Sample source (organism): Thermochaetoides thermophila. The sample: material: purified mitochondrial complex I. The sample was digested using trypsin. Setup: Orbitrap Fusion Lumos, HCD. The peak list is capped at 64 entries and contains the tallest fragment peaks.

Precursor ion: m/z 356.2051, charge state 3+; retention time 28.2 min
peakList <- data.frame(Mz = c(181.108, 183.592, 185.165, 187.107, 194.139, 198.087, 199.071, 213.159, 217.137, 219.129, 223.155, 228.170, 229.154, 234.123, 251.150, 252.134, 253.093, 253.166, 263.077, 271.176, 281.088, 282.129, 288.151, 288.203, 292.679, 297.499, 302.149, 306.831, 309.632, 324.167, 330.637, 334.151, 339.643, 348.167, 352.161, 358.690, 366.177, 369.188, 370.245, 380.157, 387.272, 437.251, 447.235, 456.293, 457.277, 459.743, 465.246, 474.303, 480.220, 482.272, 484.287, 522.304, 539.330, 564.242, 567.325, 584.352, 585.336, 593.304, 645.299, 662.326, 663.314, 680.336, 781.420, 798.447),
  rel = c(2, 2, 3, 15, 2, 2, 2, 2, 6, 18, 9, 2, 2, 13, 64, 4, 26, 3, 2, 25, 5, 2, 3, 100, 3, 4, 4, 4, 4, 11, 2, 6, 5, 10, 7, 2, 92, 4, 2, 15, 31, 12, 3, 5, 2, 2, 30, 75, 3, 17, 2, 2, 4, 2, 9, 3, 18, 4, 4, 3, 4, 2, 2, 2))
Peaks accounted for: y2 288.203, b3 366.177, y4 474.303, b2 251.150, y3 387.272, b4 465.246, internal HD 253.093, y2-NH3 271.176, y5-NH3 585.336, internal SV 187.107, a4 437.251, b3-H2O 348.167, a2 223.155, internal HDV 352.161, y4-H2O 456.293, b5 593.304, b6-NH3 663.314, b6-H2O 662.326, internal VL-CO 185.165, b5-H2O++ 288.151, b4-H2O 447.235, y5-H2O++ 292.679, y5-H2O 584.352, internal HDVQ 480.220, b3++ 183.592, b6 680.336, internal VL 213.159, y4-NH3 457.277, y3++ 194.139, y7-H2O 798.447, y3-NH3 370.245
Possible identities:
- LHDVQSVLR - 99%
Mods: none; Elemental formula: C46H79N15O14; Mass error: +0.4 ppm; Share of listed intensity explained: 77%; Bonds covered: 6 of 8; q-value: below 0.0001; Protein match: V-type proton ATPase subunit a (CTHT_0006730, G0RYH7); Protein's organism: Chaetomium thermophilum; Precursor neutral mass: 1065.593 Da